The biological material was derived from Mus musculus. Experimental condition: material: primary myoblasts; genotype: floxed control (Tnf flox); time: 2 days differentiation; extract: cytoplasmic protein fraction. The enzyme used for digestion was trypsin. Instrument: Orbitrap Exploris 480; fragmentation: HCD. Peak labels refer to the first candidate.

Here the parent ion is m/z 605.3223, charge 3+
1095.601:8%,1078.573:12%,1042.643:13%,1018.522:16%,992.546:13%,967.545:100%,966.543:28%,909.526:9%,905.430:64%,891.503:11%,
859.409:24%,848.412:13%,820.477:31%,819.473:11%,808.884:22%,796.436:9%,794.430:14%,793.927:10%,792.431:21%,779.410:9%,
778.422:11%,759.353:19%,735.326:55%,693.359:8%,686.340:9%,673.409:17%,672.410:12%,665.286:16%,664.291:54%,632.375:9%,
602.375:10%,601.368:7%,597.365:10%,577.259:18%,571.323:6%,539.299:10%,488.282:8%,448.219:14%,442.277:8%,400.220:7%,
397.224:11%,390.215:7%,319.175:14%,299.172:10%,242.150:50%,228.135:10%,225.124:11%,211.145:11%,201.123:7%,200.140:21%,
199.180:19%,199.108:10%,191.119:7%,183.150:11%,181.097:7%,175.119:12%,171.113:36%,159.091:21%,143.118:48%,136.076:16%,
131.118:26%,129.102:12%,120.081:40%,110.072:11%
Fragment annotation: 175.119 is y1 +R | 319.175 is y3 +GS | 448.219 is y4 +E | 577.259 is y5 +E | 664.291 is y6 +S | 735.326 is y7 +A | 848.412 is y8 +L | 905.430 is y9 +G | 1018.522 is y10 +I | 171.113 is b2 +GL | 299.172 is b3 +Q | 400.220 is b4 +T | 796.436 is b7 +PLW | 909.526 is b8 +I | 966.543 is b9 +G | 778.422 is b7-H2O | 779.410 is b7-NH3 | 891.503 is b8-H2O | 143.118 is a2 | 397.224 is PLW internal | 159.091 is Imm-W
Possible peptides:
1. GLQTPLWIGLASEEGSR [99%]
Elemental formula: C80H128N22O26
Bond coverage: 12 of 16
Protein's organism: Mus musculus
Likely also present: IQFFAIEIAR, 2+, precursor 604.35. Ions: 242.150 is b2 | 488.282 is y4 | 601.368 is y5 | 672.410 is y6 | 819.473 is y7